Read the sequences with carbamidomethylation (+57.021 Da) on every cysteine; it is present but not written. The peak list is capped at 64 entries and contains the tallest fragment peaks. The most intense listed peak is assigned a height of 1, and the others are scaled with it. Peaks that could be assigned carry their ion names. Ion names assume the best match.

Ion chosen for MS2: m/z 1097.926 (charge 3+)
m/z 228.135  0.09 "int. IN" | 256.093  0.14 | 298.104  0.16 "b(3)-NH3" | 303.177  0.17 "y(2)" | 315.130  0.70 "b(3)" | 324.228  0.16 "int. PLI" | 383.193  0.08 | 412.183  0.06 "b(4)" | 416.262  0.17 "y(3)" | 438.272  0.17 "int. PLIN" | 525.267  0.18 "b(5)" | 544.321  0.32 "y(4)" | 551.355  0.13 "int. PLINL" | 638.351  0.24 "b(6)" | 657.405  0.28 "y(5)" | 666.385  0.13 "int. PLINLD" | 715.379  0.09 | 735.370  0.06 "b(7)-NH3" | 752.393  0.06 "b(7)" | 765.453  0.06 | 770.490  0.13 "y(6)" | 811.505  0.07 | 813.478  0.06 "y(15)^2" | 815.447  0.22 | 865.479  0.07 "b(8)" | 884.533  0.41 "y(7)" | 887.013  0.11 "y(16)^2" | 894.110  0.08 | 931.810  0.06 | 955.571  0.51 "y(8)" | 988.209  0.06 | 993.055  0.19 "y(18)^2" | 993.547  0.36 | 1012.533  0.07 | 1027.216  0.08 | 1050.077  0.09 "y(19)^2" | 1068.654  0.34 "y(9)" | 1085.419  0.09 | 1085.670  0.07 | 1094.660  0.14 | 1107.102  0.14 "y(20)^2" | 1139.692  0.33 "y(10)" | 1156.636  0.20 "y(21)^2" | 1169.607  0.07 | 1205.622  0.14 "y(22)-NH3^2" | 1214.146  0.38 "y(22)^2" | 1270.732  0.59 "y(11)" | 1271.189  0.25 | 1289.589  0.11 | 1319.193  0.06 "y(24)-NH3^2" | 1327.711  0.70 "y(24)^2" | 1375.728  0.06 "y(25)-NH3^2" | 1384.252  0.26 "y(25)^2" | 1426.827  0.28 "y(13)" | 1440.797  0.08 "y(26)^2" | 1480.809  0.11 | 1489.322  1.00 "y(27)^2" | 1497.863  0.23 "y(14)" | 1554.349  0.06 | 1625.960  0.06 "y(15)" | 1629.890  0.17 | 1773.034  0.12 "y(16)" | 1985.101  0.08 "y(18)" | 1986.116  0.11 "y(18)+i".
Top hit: NAEPLINLDVNNPDFKAGVMALANLLQIQR (0.99)
Modified residues: none
Chemical formula: C145H239N41O44S
Calculated mass: 3290.7445 Da
Bonds covered: 24 of 29
Protein: RNA transcription, translation and transport factor protein (RTRAF, Q9Y224)
Position in protein: 116-145
Organism: Homo sapiens
Order taken from the database: N1-E3, P13-D14, G18-V19, Q29-R30

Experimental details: Taxon: Homo sapiens. Recorded for this sample: strain: HEK293T; material: cells; treatment: control immunoprecipitation. The digestion used trypsin. How were the ions fragmented? By HCD.